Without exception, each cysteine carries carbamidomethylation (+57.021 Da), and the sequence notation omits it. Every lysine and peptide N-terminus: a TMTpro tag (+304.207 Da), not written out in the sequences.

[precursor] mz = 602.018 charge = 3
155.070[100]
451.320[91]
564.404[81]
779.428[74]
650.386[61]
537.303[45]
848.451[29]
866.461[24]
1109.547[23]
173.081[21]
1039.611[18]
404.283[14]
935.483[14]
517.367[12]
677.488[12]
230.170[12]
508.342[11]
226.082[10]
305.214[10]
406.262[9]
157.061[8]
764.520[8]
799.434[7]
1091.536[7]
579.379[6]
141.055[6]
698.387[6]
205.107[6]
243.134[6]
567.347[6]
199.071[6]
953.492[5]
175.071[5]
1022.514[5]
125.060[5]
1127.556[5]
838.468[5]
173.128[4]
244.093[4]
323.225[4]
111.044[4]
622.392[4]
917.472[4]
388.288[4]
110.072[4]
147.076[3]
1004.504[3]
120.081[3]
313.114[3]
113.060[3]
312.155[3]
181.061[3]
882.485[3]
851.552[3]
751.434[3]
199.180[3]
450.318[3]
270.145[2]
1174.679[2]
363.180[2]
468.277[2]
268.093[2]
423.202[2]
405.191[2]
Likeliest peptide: TMLESSSSLIK - 0.99
PTMs: only the fixed ones
Molecular formula: C66[13C]14H140N14[15N]4O25S
Monoisotopic mass: 1803.0309 Da
Intensity explained: 62%
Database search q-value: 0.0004
Source protein: Talin-2 isoform X1 (TLN2, A0A9F2NHH7)
Position in protein: 1607-1617
Precursor neutral mass: 1803.032 Da
Residues whose order the peaks leave open: none
Fragment annotation:
- 147.076: int. SS-28
- 157.061: int. SS-18
- 175.071: int. SS
- 243.134: int. LE
- 305.214: intact tag
- 406.262: b1
- 451.320: y1
- 537.303: b2
- 564.404: y2
- 622.392: a3
- 650.386: b3
- 677.488: y3
- 751.434: a4
- 764.520: y4
- 779.428: b4
- 838.468: a5
- 848.451: b5-18
- 851.552: y5
- 866.461: b5
- 935.483: b6-18
- 953.492: b6
- 1022.514: b7-18
- 1109.547: b8-18
- 1127.556: b8

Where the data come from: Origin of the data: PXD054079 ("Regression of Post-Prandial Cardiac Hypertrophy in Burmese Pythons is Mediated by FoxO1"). The sample was sourced from Python bivittatus. Sample details: material: heart ventricle tissue; mixed: pooled feeding timepoints (TMT multiplex). Proteins were subjected to digestion with trypsin. Acquisition was done on Q Exactive HF-X. Fragment m/z values are singly charged equivalents where a charge could be assigned, and as recorded otherwise.